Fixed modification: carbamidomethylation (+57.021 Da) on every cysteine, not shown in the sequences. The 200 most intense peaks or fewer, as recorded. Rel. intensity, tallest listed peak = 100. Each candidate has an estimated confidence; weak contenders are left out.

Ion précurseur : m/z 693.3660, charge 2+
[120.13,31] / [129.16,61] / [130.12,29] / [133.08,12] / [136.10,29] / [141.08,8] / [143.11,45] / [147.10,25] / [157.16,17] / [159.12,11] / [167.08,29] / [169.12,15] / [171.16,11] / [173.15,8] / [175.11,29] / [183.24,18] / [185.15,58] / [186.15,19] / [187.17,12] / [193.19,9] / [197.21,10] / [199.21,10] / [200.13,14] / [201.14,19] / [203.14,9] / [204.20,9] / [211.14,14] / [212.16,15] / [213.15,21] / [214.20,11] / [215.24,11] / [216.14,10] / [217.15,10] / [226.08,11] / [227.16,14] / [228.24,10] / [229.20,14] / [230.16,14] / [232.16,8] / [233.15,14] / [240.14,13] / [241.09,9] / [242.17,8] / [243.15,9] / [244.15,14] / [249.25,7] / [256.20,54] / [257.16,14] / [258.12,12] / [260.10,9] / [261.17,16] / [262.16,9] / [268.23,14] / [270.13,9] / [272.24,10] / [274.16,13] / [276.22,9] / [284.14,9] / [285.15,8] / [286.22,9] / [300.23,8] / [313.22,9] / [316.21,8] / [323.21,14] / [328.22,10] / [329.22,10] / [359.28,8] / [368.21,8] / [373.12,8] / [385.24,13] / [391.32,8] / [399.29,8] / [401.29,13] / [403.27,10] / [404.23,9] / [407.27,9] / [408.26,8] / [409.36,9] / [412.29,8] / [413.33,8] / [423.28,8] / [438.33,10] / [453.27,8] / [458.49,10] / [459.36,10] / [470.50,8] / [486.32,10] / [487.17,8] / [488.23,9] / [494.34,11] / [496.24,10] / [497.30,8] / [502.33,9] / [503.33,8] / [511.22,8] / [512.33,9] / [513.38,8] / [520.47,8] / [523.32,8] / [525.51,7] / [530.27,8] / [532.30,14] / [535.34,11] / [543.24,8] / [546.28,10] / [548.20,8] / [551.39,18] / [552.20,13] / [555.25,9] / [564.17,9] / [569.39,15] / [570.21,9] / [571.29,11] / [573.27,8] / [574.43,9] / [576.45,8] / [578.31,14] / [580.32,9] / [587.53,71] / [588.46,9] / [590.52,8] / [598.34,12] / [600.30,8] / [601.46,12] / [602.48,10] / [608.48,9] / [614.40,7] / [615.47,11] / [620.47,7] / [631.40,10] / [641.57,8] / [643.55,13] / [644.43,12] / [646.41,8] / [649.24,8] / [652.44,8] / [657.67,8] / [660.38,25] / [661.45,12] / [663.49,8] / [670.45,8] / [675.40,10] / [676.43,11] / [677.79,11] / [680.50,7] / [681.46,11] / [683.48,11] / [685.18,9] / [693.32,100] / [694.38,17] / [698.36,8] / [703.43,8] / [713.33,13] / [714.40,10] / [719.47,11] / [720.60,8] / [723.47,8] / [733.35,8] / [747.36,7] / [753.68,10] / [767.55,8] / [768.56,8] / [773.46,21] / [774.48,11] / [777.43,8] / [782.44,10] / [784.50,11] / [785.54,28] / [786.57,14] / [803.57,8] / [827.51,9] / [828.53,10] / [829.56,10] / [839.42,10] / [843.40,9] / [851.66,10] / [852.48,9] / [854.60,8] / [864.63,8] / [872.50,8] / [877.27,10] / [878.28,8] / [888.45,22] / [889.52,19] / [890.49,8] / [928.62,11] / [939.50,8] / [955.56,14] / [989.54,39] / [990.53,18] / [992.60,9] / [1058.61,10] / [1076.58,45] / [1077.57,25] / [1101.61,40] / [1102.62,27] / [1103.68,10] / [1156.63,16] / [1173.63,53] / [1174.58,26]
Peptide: VLPSTDLQEEVR (99%)
Mods: none
Molecular formula: C59H100N16O22
Theoretical neutral mass: 1384.7198 Da
Precursor error: -1.7 ppm
Intensity explained: 22%
Bond coverage: 10 of 11
From protein: Importin N-terminal domain-containing protein (A0A913YMG8)
Position in protein: 1045-1056
Measured neutral mass: 1384.717 Da
Order not shown by the fragments: V1-L2
Peak identities: 175.11 is y1, 274.16 is y2, 403.27 is y3, 532.30 is y4, 660.38 is y5, 773.46 is y6, 888.45 is y7, 989.54 is y8, 1076.58 is y9, 1173.63 is y10, 587.53 is y10^2, 213.15 is b2, 854.60 is b8, 157.16 is y1-18, 256.20 is y2-18, 185.15 is a2, 661.45 is y5 M+1, 774.48 is y6 M+1, 990.53 is y8 M+1, 1077.57 is y9 M+1, 1174.58 is y10 M+1

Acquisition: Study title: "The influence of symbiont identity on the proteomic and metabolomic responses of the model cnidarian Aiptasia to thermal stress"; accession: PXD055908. The analysed material came from Exaiptasia diaphana. The enzyme used for digestion was trypsin. Data were collected with HCD fragmentation on Orbitrap Fusion Lumos. The fragment scans are low resolution (about ±0.5 m/z).